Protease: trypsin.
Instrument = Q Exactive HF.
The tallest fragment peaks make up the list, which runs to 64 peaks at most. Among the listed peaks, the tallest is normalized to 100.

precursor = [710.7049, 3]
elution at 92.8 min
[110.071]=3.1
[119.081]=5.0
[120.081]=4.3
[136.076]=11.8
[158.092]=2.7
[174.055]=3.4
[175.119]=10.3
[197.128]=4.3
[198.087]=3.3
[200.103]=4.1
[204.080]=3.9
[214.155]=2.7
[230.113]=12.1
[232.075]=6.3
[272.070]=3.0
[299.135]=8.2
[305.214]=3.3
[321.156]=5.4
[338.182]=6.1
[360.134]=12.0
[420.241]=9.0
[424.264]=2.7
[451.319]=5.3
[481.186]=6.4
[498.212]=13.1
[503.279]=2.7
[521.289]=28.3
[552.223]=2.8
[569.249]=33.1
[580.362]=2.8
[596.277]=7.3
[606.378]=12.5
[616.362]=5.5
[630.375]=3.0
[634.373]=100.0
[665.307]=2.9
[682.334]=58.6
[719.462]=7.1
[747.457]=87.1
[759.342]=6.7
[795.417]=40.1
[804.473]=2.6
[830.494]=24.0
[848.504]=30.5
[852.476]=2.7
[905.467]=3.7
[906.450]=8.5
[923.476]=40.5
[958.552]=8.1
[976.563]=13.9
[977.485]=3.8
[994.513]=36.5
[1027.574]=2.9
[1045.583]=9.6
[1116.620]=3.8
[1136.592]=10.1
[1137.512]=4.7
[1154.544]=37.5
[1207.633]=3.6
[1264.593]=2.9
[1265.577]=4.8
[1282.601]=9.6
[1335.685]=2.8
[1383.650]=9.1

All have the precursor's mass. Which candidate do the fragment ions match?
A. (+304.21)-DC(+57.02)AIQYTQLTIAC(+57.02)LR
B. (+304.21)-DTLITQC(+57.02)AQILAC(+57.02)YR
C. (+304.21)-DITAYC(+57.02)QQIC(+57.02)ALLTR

B
Matched b and y ions by option: 2 for A, 20 for B and 3 for C.

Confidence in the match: 99%
Fragment annotation:
b3: 634.37
b4: 747.46
y5: 682.33
y7: 923.48
y6: 795.42
y9: 1154.54
y8: 994.51
y4: 569.25
b5: 848.50
b2: 521.29
b5-H2O: 830.49
b6: 976.56
y3: 498.21
a3: 606.38
int TQ: 230.11
int QC(+57.02)A: 360.13
imm(Y): 136.08
y1: 175.12
b7: 1136.59
y10: 1282.60
y11: 1383.65
b1: 420.24
y7-NH3: 906.45
b6-H2O: 958.55
a4: 719.46
y3-NH3: 481.19
int C(+57.02)A: 232.08
y2: 338.18
b3-H2O: 616.36
y2-NH3: 321.16
y10-NH3: 1265.58
y9-NH3: 1137.51
int AQ: 200.10
int C(+57.02)A-CO: 204.08
y8-NH3: 977.49
b8: 1207.63
whole tag: 305.21
y5-NH3: 665.31
b9: 1335.69
y4-NH3: 552.22
b2-H2O: 503.28
y1-NH3: 158.09